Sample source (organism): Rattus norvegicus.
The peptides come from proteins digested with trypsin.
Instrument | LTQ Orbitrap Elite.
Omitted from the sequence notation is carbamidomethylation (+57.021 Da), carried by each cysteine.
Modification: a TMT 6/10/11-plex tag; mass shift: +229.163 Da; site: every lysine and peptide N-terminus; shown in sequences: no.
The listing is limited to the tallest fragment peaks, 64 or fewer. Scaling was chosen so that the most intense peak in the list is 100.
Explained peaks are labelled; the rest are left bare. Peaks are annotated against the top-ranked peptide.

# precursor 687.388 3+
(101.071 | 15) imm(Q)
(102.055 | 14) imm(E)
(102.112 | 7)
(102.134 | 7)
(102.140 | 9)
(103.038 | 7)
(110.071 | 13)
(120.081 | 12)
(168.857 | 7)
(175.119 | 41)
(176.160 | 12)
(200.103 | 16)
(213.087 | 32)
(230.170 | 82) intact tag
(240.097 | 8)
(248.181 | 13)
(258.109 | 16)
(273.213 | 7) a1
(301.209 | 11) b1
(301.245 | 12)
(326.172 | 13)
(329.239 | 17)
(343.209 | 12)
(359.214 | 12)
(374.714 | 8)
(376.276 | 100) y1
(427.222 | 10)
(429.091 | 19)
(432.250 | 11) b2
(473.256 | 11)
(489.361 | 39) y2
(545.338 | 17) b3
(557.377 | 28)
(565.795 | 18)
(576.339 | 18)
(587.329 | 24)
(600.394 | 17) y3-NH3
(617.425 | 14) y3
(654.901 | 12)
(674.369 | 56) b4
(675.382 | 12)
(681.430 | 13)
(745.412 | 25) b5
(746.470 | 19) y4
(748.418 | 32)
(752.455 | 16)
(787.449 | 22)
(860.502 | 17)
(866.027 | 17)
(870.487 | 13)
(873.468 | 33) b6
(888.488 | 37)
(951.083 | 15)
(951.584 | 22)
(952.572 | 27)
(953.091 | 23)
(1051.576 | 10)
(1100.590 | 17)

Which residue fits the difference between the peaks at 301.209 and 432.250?
Spacing 131.041 -> methionine (M), residue mass 131.040.

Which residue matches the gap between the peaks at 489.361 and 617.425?
Observed difference: 128.064. Matching residue: glutamine (Q). Residue mass: 128.059.

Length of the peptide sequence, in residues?
14 amino acid residues.

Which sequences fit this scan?
AMLEAQQEALEQLK 99%

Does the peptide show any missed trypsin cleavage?
The peptide contains none.

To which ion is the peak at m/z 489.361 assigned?
The ion at m/z 489.361 is y2, corresponding to the last 2 residues (LK), charge 1+.